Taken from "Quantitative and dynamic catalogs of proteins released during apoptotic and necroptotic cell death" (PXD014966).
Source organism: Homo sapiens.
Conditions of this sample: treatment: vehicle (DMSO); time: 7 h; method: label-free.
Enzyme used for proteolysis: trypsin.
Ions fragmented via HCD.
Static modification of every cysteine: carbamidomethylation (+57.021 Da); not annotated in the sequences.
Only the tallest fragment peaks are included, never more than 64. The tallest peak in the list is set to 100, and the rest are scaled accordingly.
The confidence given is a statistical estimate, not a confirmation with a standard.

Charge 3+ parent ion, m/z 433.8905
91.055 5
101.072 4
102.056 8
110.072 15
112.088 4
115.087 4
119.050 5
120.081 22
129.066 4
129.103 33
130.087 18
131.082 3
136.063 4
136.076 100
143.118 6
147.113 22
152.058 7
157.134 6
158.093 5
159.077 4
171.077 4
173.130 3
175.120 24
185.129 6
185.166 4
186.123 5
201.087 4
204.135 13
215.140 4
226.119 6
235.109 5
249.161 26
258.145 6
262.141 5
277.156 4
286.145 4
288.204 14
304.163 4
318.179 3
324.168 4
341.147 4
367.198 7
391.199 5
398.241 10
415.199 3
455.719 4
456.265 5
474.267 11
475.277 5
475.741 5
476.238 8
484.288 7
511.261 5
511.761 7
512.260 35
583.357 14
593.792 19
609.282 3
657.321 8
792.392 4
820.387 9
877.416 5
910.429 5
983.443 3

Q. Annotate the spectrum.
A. 102.056: Imm-E, 112.088: Imm-R-NH3, 129.103: y1-H2O, 130.087: y1-NH3, 136.076: Imm-Y, 147.113: y1, 186.123: y2-H2O, 204.135: y2, 249.161: a2, 277.156: b2, 367.198: y3, 391.199: y6++, 455.719: y7++, 512.260: y8++, 593.792: y9++, 910.429: y7

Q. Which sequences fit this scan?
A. LYLEREEYGK - 99%

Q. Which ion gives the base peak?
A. m/z 136.076 represents Imm-Y, namely the immonium ion of tyrosine.

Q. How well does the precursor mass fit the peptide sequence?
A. m/z (calc) = 433.8908; error = -0.8 ppm.